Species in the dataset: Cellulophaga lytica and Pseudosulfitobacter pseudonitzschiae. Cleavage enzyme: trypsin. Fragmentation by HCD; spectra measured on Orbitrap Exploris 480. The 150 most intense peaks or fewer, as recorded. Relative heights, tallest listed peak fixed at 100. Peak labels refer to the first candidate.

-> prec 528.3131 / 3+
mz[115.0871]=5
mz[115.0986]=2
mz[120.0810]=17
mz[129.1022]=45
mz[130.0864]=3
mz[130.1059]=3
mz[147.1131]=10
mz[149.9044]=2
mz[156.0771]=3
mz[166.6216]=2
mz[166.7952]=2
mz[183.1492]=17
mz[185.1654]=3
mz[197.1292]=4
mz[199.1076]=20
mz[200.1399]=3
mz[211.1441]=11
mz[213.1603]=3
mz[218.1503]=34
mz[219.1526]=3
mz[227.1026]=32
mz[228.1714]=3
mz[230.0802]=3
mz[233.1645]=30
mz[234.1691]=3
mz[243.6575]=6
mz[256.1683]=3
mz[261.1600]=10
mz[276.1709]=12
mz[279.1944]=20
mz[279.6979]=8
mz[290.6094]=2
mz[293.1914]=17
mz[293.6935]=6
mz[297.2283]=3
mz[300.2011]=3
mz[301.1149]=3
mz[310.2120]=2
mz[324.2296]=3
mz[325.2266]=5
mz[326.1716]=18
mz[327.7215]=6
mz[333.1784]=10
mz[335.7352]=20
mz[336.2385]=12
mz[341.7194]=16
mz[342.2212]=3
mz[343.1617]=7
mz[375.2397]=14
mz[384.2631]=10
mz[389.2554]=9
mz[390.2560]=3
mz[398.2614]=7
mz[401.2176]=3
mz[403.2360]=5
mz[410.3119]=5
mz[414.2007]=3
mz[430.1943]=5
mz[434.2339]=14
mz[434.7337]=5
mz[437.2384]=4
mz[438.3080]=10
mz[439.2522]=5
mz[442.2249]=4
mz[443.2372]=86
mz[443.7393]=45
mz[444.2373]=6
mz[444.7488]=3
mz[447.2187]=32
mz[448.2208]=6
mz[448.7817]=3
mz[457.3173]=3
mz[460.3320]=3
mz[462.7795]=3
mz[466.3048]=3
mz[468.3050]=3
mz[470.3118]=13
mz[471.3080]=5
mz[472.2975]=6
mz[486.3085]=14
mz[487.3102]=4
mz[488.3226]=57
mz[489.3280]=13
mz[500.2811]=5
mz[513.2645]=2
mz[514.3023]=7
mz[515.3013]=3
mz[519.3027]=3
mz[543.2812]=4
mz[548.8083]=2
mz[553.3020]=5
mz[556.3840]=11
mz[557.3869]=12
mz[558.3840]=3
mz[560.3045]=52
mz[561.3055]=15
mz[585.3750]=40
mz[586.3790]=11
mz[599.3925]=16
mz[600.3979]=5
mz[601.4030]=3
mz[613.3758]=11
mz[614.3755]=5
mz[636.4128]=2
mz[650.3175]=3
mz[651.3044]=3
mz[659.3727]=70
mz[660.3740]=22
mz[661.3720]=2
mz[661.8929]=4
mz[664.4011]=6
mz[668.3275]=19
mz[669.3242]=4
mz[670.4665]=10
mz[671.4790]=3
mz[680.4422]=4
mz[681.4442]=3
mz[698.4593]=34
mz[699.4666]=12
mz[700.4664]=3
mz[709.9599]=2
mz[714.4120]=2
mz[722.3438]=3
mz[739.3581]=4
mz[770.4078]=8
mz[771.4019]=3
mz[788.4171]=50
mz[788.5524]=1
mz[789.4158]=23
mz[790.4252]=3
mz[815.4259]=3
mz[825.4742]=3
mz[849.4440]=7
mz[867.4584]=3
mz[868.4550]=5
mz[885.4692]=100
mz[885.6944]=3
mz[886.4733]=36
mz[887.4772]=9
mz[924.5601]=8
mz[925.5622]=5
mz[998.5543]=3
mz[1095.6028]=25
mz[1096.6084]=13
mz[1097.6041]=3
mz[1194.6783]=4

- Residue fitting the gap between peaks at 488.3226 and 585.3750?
  The interval measures 97.0524 and matches proline (P), residue mass 97.0528.

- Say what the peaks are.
  120.0810 (imm(F)) | 129.1022 (y1-18) | 130.0864 (y1-17) | 130.1059 (y1-18 iso1) | 147.1131 (y1) | 183.1492 (internal PL-28) | 185.1654 (internal VL-28) | 197.1292 (internal VP) | 199.1076 (internal PE-28) | 200.1399 (y2-18) | 211.1441 (internal PL) | 213.1603 (internal VL) | 218.1503 (y2) | 219.1526 (y2 iso1) | 227.1026 (internal PE) | 228.1714 (internal KV) | 233.1645 (a2) | 234.1691 (a2 iso1) | 261.1600 (b2) | 276.1709 (internal FK) | 293.1914 (b5^2+) | 293.6935 (b5^2+ iso1) | 301.1149 (internal NDA) | 310.2120 (internal VPL) | 325.2266 (internal KVP) | 326.1716 (internal PEV) | 333.1784 (y3) | 343.1617 (internal LND) | 375.2397 (internal FKV) | 389.2554 (b3) | 390.2560 (b3 iso1) | 398.2614 (b7^2+) | 414.2007 (internal LNDA) | 430.1943 (y4-17) | 434.2339 (y8-18^2+) | 434.7337 (y8-18^2+ iso1) | 437.2384 (internal PLPE) | 438.3080 (internal KVPL) | 439.2522 (internal LPEV) | 443.2372 (y8^2+) | 443.7393 (y8^2+ iso1) | 444.2373 (y8^2+ iso2) | 447.2187 (y4) | 448.2208 (y4 iso1) | 460.3320 (a4) | 462.7795 (b8^2+) | 470.3118 (b4-18) | 488.3226 (b4) | 489.3280 (b4 iso1) | 543.2812 (y5-17) | 553.3020 (internal PEVLN) | 560.3045 (y5) | 561.3055 (y5 iso1) | 585.3750 (b5) | 586.3790 (b5 iso1) | 659.3727 (y6) | 660.3740 (y6 iso1) | 661.3720 (y6 iso2) | 661.8929 (y12^2+) | 668.3275 (internal PEVLND) | 670.4665 (a6) | 680.4422 (b6-18) | 681.4442 (b6-18 iso1) | 698.4593 (b6) | 699.4666 (b6 iso1) | 700.4664 (b6 iso2) | 770.4078 (y7-18) | 788.4171 (y7) | 789.4158 (y7 iso1) | 790.4252 (y7 iso2) | 867.4584 (y8-18) | 885.4692 (y8) | 886.4733 (y8 iso1) | 887.4772 (y8 iso2) | 924.5601 (b8) | 925.5622 (b8 iso1) | 998.5543 (y9) | 1095.6028 (y10) | 1096.6084 (y10 iso1) | 1097.6041 (y10 iso2) | 1194.6783 (y11)

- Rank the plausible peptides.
  LFKVPLPEVLNDAK
Chance of being right: 0.99
Close rivals: n/a